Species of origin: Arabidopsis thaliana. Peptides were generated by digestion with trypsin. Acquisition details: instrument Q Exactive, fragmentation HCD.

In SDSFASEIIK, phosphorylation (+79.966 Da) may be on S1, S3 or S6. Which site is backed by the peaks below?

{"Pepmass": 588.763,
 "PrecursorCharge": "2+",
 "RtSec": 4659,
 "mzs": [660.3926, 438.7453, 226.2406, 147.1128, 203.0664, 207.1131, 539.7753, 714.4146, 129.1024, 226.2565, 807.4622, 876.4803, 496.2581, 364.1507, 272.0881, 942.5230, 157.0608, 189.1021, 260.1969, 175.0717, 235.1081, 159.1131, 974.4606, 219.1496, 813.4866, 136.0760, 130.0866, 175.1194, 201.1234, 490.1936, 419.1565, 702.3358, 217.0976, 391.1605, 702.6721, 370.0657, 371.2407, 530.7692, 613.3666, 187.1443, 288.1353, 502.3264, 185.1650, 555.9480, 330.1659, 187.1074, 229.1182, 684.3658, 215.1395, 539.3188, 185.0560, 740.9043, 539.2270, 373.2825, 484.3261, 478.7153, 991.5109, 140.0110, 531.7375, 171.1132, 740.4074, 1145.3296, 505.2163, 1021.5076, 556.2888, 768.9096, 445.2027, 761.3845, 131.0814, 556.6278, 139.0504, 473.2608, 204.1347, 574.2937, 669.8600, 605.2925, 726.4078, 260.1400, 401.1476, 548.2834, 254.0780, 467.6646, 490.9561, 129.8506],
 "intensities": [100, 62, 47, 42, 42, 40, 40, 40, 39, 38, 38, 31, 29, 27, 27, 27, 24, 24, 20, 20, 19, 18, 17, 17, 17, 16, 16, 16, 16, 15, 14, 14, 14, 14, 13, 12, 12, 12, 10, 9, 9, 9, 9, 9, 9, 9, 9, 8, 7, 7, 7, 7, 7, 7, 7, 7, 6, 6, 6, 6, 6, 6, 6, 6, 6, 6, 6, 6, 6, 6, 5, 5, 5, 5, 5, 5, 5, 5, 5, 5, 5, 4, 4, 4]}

The ion evidence from b2 at 203.0664 and y8 at 974.4606 matches a modified S3 and not a modification on S1. b3 at 370.0657, y6 at 660.3926 and y7 at 807.4622 will fit S3 but will not fit S6. With the modification at S3, the peptide reads SDS[+79.9663]FASEIIK.

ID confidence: 99%
Annotated peaks: y1 147.1128, y2 260.1969, y3 373.2825, y4 502.3264, y6 660.3926, y7 807.4622, y8 974.4606, b2 203.0664, b3 370.0657, y1-H2O 129.1024, y1-NH3 130.0866, y8-H3PO4 876.4803, y8-H3PO4++ 438.7453, y9-H3PO4 991.5109, y9-H3PO4++ 496.2581, b2-H2O 185.0560, b3-H3PO4 272.0881, b4-H3PO4 419.1565, b5-H3PO4 490.1936, a2 175.0717, parent-H3PO4++ 539.7753, int SEI 330.1659